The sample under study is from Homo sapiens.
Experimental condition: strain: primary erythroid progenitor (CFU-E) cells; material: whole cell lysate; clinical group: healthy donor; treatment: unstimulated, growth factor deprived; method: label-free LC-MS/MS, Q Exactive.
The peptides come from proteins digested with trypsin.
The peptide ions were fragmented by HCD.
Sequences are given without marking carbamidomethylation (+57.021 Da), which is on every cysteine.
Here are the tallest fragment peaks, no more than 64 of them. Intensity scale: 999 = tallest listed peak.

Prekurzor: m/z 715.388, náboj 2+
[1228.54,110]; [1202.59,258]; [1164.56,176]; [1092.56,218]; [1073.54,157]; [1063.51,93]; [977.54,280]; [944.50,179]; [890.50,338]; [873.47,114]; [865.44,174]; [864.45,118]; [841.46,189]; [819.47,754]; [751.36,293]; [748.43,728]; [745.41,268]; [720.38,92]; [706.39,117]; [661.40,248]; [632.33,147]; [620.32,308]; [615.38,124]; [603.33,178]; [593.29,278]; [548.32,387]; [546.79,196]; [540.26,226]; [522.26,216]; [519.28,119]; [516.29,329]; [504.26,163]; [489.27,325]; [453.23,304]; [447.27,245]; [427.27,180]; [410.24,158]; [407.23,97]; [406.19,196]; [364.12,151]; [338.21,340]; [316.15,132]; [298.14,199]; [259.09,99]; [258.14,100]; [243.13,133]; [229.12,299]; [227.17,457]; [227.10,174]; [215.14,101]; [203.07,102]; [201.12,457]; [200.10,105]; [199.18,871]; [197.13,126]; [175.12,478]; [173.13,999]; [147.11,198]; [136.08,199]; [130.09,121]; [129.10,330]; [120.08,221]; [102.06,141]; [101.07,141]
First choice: [-17.0265]-QILDSAASLTGSKR
P(correct): 0.99
Mods: cyclisation to pyroglutamate on the N-terminus
Molecular formula: C60H104N18O22
Intensity explained: 65%
Bond coverage: 10 of 13
From protein: Proliferation marker protein Ki-67 (MKI67, P46013)
Species: Homo sapiens
Observed mass: 1428.761 Da
Fragment matches:
101.07: imm(Q)
173.13: int SL-CO
175.12: y(1)
197.13: a(2)
199.18: int IL-CO
201.12: int SL
203.07: int DS
215.14: int LT
227.17: int IL
229.12: int LD
298.14: int LDS-H2O
316.15: int LDS
338.21: b(3)
410.24: y(8)^2
447.27: y(4)
453.23: b(4)
489.27: y(10)^2
522.26: b(5)-H2O
540.26: b(5)
546.79: y(11)^2
548.32: y(5)
593.29: b(6)-H2O
603.33: y(12)^2
661.40: y(6)
748.43: y(7)
751.36: b(8)-H2O
819.47: y(8)
864.45: b(9)-H2O
873.47: y(9)-NH3
890.50: y(9)
977.54: y(10)
1092.56: y(11)